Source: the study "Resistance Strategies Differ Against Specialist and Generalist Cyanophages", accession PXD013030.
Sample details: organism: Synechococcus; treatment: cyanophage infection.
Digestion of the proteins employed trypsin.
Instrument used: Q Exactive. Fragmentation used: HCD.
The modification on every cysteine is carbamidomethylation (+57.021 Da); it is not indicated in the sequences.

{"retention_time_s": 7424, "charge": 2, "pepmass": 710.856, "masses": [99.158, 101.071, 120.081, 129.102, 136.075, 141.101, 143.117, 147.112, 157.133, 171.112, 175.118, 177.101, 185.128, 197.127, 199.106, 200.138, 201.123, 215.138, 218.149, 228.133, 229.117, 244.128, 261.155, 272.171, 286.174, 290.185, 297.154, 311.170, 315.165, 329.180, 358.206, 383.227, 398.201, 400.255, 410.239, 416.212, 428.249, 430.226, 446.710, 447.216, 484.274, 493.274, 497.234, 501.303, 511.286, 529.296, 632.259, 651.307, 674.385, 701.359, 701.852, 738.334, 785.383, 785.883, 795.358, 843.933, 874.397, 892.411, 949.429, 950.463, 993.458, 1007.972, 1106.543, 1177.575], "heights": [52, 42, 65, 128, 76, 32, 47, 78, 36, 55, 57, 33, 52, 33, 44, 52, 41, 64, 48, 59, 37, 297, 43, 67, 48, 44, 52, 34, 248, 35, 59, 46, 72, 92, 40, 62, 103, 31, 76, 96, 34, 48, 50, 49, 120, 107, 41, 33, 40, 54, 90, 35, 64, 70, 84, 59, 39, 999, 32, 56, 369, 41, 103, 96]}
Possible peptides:
1) SGVALTPGSGFGEGGK, probability 0.99
Chemical formula: C61H97N17O22; Calculated monoisotopic mass: 1419.6994 Da; Matched intensity: 74%; Cleavages seen: 10 of 15; Order not fixed by the main ion series: S1-V3, G10-F11, G12-E13
Annotation: 147.112: y1+, 261.155: y3+, 447.216: y5+, 651.307: y7+, 738.334: y8+, 795.358: y9+, 892.411: y10+, 446.710: y10++, 993.458: y11+, 497.234: y11++, 1106.543: y12+, 1177.575: y13+, 244.128: b3+, 315.165: b4+, 428.249: b5+, 529.296: b6+, 129.102: y1-H2O+, 874.397: y10-H2O+, 297.154: b4-H2O+, 410.239: b5-H2O+, 511.286: b6-H2O+, 400.255: a5+, 501.303: a6+, 701.852: precursor-H2O++, 143.117: int. VA-CO, 157.133: int. AL-CO, 171.112: int. VA, 185.128: int. AL, 197.127: int. LT-H2O, 199.106: int. TP, 215.138: int. LT, 228.133: int. GVA, 286.174: int. ALT, 383.227: int. ALTP, 120.081: F immonium